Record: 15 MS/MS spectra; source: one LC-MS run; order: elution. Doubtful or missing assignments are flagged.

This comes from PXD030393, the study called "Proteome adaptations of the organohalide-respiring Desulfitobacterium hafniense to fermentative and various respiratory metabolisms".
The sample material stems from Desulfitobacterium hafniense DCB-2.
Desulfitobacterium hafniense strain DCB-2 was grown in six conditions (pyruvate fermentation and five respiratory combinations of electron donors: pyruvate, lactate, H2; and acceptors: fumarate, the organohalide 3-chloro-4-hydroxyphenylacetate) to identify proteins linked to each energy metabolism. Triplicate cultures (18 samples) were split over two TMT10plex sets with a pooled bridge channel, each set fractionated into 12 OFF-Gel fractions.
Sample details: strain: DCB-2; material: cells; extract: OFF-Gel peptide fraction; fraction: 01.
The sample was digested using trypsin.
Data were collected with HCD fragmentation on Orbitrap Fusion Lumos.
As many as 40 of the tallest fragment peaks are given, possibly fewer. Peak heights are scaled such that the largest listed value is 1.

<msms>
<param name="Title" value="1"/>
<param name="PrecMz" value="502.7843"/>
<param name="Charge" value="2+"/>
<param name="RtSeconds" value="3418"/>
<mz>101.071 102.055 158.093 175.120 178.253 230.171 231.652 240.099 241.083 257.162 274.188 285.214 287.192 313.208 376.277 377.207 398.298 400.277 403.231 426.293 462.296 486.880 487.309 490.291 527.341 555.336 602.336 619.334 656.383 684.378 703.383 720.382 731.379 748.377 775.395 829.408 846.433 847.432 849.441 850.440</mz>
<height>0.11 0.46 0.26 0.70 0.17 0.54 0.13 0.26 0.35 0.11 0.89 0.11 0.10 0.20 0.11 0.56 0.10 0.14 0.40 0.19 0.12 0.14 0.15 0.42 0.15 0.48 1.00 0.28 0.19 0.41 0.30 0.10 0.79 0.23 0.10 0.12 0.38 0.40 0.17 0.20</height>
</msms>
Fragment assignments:
175.120 → y_1
274.188 → y_2
403.231 → y_3
287.192 → b_1
400.277 → b_2
487.309 → b_3
602.336 → b_4
731.379 → b_5
158.093 → y_1-NH3
257.162 → y_2-NH3
703.383 → a_5
230.171 → whole tag
Possible sequences:
* [TMT6plex]-GLSDQ[Deamidated]VR - secure

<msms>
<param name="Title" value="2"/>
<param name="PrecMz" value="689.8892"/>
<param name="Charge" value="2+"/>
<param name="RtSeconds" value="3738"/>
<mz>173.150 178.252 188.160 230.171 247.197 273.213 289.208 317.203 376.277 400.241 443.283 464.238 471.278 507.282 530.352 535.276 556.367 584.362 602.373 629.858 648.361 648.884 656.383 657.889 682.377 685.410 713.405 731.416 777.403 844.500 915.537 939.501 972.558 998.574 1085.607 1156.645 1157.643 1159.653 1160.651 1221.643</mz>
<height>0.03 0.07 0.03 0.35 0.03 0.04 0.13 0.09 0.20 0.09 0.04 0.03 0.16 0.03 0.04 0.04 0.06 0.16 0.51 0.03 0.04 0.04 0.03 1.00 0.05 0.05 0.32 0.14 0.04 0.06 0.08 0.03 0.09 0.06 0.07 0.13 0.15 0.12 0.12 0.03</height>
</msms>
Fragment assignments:
376.277 → y_1
602.373 → y_3
731.416 → y_4
844.500 → y_5
915.537 → y_6
317.203 → b_1
464.238 → b_2
535.276 → b_3
648.361 → b_4
777.403 → b_5
584.362 → y_3-H2O
713.405 → y_4-H2O
998.574 → y_7-CH4SO
400.241 → b_2-CH4SO
471.278 → b_3-CH4SO
939.501 → b_7-CH4SO
289.208 → a_1
507.282 → a_3
657.889 → p-CH4SO++
230.171 → whole tag
Possible sequences:
* [TMT6plex]-SM[Oxidation]AIEPEK[TMT6plex] - secure

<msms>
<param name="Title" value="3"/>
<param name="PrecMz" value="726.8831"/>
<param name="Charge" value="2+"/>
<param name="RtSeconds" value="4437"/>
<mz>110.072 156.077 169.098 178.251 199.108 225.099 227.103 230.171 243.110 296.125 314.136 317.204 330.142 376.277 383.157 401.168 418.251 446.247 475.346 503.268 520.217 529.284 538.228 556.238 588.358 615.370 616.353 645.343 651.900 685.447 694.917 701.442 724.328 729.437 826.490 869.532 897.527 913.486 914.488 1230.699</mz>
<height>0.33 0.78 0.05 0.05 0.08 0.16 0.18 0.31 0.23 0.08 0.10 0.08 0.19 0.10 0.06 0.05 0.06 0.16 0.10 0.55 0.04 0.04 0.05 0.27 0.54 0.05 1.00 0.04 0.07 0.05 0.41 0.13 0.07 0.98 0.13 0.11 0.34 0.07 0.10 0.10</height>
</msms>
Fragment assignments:
156.077 → y_1
243.110 → y_2
330.142 → y_3
556.238 → y_5
724.328 → y_7
317.204 → b_1
446.247 → b_2
503.268 → b_3
616.353 → b_4
729.437 → b_5
826.490 → b_6
897.527 → b_7
225.099 → y_2-H2O
538.228 → y_5-H2O
418.251 → a_2
588.358 → a_4
701.442 → a_5
869.532 → a_7
169.098 → internal-PA
199.108 → internal-PE-CO
227.103 → internal-PE
296.125 → internal-PES-H2O
314.136 → internal-PES
401.168 → internal-PESS
110.072 → H immonium
230.171 → whole tag
Possible sequences:
* [TMT6plex]-SEGILPAPESSH - secure

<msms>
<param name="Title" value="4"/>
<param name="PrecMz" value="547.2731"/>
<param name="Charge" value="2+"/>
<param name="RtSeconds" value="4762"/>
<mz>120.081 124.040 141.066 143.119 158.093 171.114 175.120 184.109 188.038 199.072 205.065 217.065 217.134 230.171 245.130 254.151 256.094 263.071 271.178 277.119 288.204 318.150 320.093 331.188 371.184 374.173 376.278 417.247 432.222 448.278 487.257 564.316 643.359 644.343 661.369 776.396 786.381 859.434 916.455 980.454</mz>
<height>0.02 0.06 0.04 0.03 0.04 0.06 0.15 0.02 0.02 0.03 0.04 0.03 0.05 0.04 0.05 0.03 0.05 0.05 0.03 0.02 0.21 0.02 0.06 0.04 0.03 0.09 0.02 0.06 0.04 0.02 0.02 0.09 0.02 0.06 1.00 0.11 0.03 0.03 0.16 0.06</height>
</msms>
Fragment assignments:
175.120 → y_1
288.204 → y_2
417.247 → y_3
564.316 → y_4
661.369 → y_5
331.188 → y_5++
776.396 → y_6
980.454 → y_8
171.114 → b_2
318.150 → b_3
158.093 → y_1-NH3
271.178 → y_2-NH3
643.359 → y_5-H2O
644.343 → y_5-NH3
859.434 → y_7-CH4SO
916.455 → y_8-CH4SO
254.151 → b_3-CH4SO
143.119 → a_2
205.065 → internal-GM[Oxidation]
217.134 → internal-PF-CO
245.130 → internal-PF
263.071 → internal-M[Oxidation]D
277.119 → internal-FE
320.093 → internal-GM[Oxidation]D
374.173 → internal-PFE
487.257 → internal-PFEL
120.081 → F immonium
Possible sequences:
* LGM[Oxidation]DPFELR - secure

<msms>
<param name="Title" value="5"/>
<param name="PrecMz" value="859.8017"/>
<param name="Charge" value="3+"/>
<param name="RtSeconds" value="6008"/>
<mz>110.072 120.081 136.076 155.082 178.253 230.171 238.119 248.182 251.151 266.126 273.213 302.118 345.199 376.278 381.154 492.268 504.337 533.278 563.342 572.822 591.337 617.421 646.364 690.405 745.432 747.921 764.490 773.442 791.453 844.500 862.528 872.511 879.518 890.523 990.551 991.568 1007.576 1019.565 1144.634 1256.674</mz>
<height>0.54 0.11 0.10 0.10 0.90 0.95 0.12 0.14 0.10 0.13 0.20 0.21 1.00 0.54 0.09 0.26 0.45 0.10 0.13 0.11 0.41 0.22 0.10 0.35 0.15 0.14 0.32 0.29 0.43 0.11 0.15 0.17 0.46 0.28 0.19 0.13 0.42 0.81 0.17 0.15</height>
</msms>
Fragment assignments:
376.278 → y_1
504.337 → y_2
617.421 → y_3
764.490 → y_4
879.518 → y_5
1007.576 → y_6
1144.634 → y_7
572.822 → y_7++
345.199 → b_1
492.268 → b_2
591.337 → b_3
690.405 → b_4
791.453 → b_5
890.523 → b_6
1019.565 → b_7
990.551 → y_6-NH3
773.442 → b_5-H2O
872.511 → b_6-H2O
563.342 → a_3
862.528 → a_6
991.568 → a_7
251.151 → internal-LH
266.126 → internal-HQ
302.118 → internal-P[Oxidation]GM
381.154 → internal-HQD
110.072 → H immonium
120.081 → F immonium
230.171 → whole tag
Possible sequences:
* [TMT6plex]-N[Deamidated]FVVTVEP[Oxidation]GMLHQDFIQK[TMT6plex] - favoured
* [TMT6plex]-N[Deamidated]FVVTVEPGM[Oxidation]LHQDFIQK[TMT6plex] - outside chance
The fragments leave the site open.

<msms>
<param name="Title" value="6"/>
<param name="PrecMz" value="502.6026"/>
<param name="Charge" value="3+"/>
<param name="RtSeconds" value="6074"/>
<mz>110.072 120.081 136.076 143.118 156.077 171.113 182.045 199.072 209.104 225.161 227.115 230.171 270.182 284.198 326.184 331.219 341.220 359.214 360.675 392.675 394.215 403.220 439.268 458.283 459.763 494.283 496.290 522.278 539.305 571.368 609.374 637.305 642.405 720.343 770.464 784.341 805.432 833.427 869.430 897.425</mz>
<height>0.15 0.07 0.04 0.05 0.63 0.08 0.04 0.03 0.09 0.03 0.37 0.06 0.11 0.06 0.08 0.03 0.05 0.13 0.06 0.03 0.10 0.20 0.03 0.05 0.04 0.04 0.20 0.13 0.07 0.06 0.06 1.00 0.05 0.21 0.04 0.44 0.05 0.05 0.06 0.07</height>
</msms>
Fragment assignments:
156.077 → y_1
227.115 → y_2
326.184 → y_3
439.268 → y_4
496.290 → y_5
609.374 → y_6
359.214 → b_1
522.278 → b_2
637.305 → b_3
784.341 → b_4
897.425 → b_5
209.104 → y_2-H2O
720.343 → b_4-CH4SO
833.427 → b_5-CH4SO
331.219 → a_1
494.283 → a_2
869.430 → a_5
143.118 → internal-IG-CO
171.113 → internal-IG
270.182 → internal-GLV
284.198 → internal-IIG
341.220 → internal-GLVA
110.072 → H immonium
136.076 → Y immonium
230.171 → whole tag
Possible sequences:
* [TMT6plex]-EYDM[Oxidation]IIGLVAH - secure

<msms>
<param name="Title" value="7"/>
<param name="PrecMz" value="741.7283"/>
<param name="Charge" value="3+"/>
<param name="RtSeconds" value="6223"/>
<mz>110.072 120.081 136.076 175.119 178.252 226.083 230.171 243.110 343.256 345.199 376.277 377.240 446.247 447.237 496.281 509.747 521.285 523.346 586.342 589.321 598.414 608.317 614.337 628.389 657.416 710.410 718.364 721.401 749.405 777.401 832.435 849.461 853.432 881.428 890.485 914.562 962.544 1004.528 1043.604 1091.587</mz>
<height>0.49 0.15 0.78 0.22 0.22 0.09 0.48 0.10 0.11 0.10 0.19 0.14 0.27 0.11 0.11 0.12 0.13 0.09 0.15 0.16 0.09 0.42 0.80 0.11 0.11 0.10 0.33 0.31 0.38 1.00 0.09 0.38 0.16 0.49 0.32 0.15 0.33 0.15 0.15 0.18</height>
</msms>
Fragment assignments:
175.119 → y_1
521.285 → y_4
608.317 → y_5
721.401 → y_6
849.461 → y_7
962.544 → y_8
1091.587 → y_9
345.199 → b_1
446.247 → b_2
614.337 → b_4
777.401 → b_5
890.485 → b_6
1004.528 → b_7
447.237 → y_3-NH3
832.435 → y_7-NH3
586.342 → a_4
749.405 → a_5
243.110 → internal-NQ
136.076 → Y immonium
230.171 → whole tag
Possible sequences:
* [TMT6plex]-DTPAYLNQELQISGW[Trp->Kynurenin]VR - probable

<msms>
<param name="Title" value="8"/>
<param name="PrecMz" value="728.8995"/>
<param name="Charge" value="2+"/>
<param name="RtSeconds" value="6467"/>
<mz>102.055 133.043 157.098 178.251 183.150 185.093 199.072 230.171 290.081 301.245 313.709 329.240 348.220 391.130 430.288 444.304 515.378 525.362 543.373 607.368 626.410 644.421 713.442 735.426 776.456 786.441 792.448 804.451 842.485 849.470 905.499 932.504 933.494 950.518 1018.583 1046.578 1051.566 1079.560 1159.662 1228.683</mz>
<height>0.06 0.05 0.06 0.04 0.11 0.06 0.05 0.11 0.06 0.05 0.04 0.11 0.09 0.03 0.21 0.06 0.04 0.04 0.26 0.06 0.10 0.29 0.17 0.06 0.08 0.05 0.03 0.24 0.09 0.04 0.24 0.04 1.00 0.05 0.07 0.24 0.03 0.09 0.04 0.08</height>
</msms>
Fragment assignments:
444.304 → b_2
607.368 → b_3
735.426 → b_4
792.448 → b_5
849.470 → b_6
950.518 → b_7
1079.560 → b_8
932.504 → b_7-H2O
933.494 → b_7-NH3
1051.566 → a_8
102.055 → E immonium
230.171 → whole tag
Possible sequences:
* [TMT6plex]-TIYQGGTEVIF - secure

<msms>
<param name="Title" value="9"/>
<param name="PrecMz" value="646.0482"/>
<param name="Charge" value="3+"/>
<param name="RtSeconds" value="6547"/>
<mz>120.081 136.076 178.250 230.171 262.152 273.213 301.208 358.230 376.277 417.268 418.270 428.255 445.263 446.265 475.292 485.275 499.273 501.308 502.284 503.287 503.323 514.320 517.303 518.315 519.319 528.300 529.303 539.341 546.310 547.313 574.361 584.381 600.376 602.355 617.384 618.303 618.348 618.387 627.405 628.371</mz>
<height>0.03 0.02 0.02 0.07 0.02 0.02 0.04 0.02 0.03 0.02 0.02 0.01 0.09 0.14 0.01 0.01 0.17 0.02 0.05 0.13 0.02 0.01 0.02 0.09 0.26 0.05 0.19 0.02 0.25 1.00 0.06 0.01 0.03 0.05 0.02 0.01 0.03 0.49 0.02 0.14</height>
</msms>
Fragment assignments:
376.277 → y_1
539.341 → y_2
514.320 → b_3
627.405 → b_4
136.076 → Y immonium
230.171 → whole tag
Possible sequences:
* [TMT6plex]-GLNLLADEEIVYK[TMT6plex] via the M+1 peak - uncertain

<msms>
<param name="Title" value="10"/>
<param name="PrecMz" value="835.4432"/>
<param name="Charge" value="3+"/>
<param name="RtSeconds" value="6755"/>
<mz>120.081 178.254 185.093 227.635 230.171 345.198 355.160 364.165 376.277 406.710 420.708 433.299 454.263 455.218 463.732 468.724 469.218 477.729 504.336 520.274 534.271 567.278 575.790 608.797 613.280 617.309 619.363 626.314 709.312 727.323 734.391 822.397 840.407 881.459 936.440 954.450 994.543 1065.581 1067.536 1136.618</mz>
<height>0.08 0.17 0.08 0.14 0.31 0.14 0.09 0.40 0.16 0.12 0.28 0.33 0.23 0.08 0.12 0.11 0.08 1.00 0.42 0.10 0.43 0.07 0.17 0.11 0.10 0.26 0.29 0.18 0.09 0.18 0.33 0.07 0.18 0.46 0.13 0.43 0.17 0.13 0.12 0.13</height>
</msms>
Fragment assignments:
376.277 → y_1
433.299 → y_2
504.336 → y_3
619.363 → y_4
734.391 → y_5
881.459 → y_6
994.543 → y_7
1065.581 → y_8
1136.618 → y_9
345.198 → b_1
613.280 → b_3
727.323 → b_4
364.165 → b_4++
840.407 → b_5
420.708 → b_5++
954.450 → b_6
477.729 → b_6++
1067.536 → b_7
534.271 → b_7++
709.312 → b_4-H2O
355.160 → b_4-H2O++
822.397 → b_5-H2O
936.440 → b_6-H2O
468.724 → b_6-H2O++
469.218 → b_6-NH3++
575.790 → b_8-H2O++
626.314 → b_9-H2O++
120.081 → F immonium
230.171 → whole tag
Possible sequences:
* [TMT6plex]-DH[Oxidation]DNLNITTVAALFDDAGK[TMT6plex] - favoured

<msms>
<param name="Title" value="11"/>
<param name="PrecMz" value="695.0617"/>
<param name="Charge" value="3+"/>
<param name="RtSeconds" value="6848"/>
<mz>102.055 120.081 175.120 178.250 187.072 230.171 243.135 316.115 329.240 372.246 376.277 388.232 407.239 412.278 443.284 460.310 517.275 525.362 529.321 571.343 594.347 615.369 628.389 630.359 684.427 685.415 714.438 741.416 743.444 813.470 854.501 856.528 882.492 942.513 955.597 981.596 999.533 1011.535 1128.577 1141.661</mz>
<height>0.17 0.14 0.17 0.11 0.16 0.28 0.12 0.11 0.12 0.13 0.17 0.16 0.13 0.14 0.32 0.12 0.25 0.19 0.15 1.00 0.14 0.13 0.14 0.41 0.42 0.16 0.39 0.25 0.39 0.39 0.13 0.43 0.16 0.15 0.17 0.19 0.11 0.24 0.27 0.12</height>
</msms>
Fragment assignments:
175.120 → y_1
388.232 → y_3
517.275 → y_4
630.359 → y_5
743.444 → y_6
856.528 → y_7
955.597 → y_8
1141.661 → y_10
372.246 → b_2
443.284 → b_3
571.343 → b_4
684.427 → b_5
813.470 → b_6
942.513 → b_7
999.533 → b_8
1128.577 → b_9
187.072 → internal-EG
243.135 → internal-LQ[Deamidated]
316.115 → internal-Q[Deamidated]EG
102.055 → E immonium
230.171 → whole tag
Possible sequences:
* [TMT6plex]-AAAQLQ[Deamidated]EGEVLLLENVR - secure

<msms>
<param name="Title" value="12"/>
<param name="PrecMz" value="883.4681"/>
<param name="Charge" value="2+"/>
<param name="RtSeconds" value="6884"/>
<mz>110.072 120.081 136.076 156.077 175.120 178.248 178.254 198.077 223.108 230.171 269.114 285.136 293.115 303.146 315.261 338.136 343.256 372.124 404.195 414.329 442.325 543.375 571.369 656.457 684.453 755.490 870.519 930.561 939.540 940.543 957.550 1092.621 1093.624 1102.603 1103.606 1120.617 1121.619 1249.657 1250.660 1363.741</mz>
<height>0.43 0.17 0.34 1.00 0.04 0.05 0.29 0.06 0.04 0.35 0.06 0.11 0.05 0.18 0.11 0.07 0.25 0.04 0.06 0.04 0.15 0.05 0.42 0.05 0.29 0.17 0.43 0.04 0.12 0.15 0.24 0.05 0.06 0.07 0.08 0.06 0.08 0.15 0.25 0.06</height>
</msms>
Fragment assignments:
156.077 → y_1
303.146 → y_2
404.195 → y_3
343.256 → b_1
442.325 → b_2
571.369 → b_3
684.453 → b_4
755.490 → b_5
870.519 → b_6
957.550 → b_7
1120.617 → b_8
1249.657 → b_9
285.136 → y_2-H2O
939.540 → b_7-H2O
1102.603 → b_8-H2O
315.261 → a_1
414.329 → a_2
543.375 → a_3
656.457 → a_4
1092.621 → a_8
293.115 → internal-YE
110.072 → H immonium
120.081 → F immonium
136.076 → Y immonium
230.171 → whole tag
1093.624 → a_8 13C
1103.606 → b_8-H2O 13C
1121.619 → b_8 13C
Possible sequences:
* [TMT6plex]-LVELADSYELTFH - secure

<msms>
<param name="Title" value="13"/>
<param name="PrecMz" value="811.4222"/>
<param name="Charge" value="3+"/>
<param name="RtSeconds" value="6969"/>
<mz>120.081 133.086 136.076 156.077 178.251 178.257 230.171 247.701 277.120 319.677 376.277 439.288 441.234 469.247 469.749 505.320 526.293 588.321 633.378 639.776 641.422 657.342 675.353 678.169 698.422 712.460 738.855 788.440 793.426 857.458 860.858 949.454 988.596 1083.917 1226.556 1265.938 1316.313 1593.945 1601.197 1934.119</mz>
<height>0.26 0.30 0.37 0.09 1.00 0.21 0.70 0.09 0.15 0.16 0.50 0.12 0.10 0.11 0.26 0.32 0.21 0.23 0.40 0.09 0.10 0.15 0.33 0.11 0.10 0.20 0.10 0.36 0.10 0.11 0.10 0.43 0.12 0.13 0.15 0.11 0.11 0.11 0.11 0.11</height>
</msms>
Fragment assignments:
376.277 → y_1
505.320 → y_2
633.378 → y_3
988.596 → y_6
588.321 → b_4
675.353 → b_5
788.440 → b_6
1226.556 → b_9
657.342 → b_5-H2O
120.081 → F immonium
136.076 → Y immonium
230.171 → whole tag
Possible sequences:
* [TMT6plex]-GTAESIC[Carbamidomethyl]YN[Deamidated]AFELIQEK[TMT6plex] - probable

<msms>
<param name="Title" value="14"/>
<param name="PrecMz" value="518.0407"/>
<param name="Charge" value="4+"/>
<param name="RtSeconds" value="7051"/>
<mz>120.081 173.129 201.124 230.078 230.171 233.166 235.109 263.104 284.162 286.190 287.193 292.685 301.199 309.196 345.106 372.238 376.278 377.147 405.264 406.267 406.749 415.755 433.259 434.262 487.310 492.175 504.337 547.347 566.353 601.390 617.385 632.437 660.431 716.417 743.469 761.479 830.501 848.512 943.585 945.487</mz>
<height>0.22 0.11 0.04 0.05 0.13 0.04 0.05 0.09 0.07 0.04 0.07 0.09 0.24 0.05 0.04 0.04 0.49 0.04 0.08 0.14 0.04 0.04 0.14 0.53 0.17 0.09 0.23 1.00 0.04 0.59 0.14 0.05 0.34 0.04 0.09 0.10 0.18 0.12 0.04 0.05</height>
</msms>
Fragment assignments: no ion series assigned
Possible sequences: unidentified

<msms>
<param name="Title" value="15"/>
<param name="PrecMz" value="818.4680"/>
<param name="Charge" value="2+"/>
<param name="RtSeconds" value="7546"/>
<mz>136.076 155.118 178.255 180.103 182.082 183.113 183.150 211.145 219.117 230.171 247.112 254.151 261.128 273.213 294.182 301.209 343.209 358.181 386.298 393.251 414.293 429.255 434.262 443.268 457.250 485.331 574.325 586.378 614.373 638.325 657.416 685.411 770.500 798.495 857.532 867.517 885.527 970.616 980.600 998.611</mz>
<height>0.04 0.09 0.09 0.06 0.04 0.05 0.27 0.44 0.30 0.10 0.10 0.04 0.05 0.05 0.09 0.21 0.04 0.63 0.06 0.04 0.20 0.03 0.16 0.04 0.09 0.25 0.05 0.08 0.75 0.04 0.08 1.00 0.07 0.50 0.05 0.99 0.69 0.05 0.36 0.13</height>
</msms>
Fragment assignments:
182.082 → y_1
638.325 → y_5
301.209 → b_1
414.293 → b_2
485.331 → b_3
614.373 → b_4
685.411 → b_5
798.495 → b_6
885.527 → b_7
998.611 → b_8
574.325 → y_5-CH4SO
867.517 → b_7-H2O
980.600 → b_8-H2O
273.213 → a_1
386.298 → a_2
586.378 → a_4
657.416 → a_5
770.500 → a_6
857.532 → a_7
970.616 → a_8
183.150 → internal-LP-CO
211.145 → internal-LP
219.117 → internal-M[Oxidation]V-CO
247.112 → internal-M[Oxidation]V
261.128 → internal-LM[Oxidation]
358.181 → internal-PLM[Oxidation]
457.250 → internal-PLM[Oxidation]V
136.076 → Y immonium
230.171 → whole tag
Possible sequences:
* [TMT6plex]-AIAEAISLPLM[Oxidation]VY - probable